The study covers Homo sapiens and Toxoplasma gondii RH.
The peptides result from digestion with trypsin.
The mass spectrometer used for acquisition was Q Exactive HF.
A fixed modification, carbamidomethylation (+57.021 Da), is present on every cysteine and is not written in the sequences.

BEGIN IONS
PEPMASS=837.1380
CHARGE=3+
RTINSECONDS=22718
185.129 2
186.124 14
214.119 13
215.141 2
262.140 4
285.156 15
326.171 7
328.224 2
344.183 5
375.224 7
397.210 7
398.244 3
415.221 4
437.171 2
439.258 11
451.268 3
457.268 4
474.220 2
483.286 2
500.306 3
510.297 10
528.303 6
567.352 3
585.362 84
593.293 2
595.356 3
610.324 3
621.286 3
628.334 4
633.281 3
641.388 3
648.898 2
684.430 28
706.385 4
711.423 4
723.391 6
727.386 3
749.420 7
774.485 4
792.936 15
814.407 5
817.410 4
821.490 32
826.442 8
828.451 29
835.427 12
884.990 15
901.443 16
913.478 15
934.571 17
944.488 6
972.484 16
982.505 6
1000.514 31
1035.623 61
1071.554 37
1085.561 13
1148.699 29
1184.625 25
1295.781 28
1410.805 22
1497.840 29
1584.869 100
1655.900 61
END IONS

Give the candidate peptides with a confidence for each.
NVALETLLASSDFITLHVPLLDK
Confidence: 0.99

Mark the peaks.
{"y2": 262.14, "y3": 375.22, "y5": 585.36, "y6": 684.43, "y7": 821.49, "y8": 934.57, "y9": 1035.62, "y10": 1148.70, "y11": 1295.78, "y12": 1410.81, "y13": 1497.84, "y13++": 749.42, "y14": 1584.87, "y14++": 792.94, "y15": 1655.90, "y15++": 828.45, "y16++": 884.99, "b2": 214.12, "b3": 285.16, "b4": 398.24, "b6": 628.33, "b17++": 913.48, "y5-H2O": 567.35, "b6-H2O": 610.32, "a2": 186.12, "int. AL": 185.13, "int. TL": 215.14, "int. LET-H2O": 326.17, "int. TLL": 328.22, "int. LET": 344.18, "int. ALET": 415.22, "int. SSDF": 437.17, "int. PLLD": 439.26, "int. TLHV": 451.27, "int. LETL": 457.27}

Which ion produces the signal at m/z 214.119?
m/z 214.119 = b2; the first 2 residues (NV), charge 1+.

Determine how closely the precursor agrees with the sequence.
Against the calculated m/z of 837.1353, the error is +3.3 ppm.

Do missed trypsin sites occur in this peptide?
No missed sites.